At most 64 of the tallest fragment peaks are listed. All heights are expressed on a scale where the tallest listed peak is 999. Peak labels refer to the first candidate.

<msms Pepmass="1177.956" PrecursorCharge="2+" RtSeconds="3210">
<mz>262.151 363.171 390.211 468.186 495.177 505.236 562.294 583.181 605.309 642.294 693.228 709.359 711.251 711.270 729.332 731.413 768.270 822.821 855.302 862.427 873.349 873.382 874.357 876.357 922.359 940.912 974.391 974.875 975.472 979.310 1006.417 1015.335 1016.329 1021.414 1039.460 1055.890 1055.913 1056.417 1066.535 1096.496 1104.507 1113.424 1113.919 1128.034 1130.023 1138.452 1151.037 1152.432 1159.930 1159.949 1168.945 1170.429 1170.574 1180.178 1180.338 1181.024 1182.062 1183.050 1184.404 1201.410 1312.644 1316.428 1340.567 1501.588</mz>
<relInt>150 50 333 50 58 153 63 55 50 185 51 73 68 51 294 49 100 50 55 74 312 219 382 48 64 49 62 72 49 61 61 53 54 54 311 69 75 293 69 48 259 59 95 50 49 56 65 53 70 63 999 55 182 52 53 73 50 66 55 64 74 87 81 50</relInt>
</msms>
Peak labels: y2 262.151, y3 390.211, y4 505.236, y5 642.294, y6 729.332, y8 1039.460, y10 1340.567, y13(2+) 822.821, y14(2+) 873.349, y16(2+) 974.391, y17(2+) 1055.913, y18(2+) 1113.424, b4 495.177, b6 711.251, b7 768.270, b8 855.302, b9 1015.335, b10 1201.410, b11 1316.428, y15-NH3(2+) 922.359, b6-H2O 693.228, prec-H2O(2+) 1168.945, int(SHDQ) 468.186, y18(2+) M+1 1113.919
Peptide: EDYSDTGSC(+57.02)WDYFSHDQSR
Match probability: 99%
PTMs: carbamidomethylation on C9 | Molecular formula: C99H131N27O39S | Share of listed intensity explained: 53% | Cleavages seen: 16 of 18 | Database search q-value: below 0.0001 | Measured neutral mass: 2353.897 Da | Order not fixed by the main ion series: Y12-F13, S18-R19

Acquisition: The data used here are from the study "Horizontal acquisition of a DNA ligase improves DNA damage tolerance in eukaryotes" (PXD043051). The sample is from Adineta vaga. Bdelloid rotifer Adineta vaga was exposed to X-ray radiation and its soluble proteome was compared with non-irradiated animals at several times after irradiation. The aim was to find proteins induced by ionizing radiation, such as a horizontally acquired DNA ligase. Cleaved with trypsin. Note that the instrument was timsTOF Pro.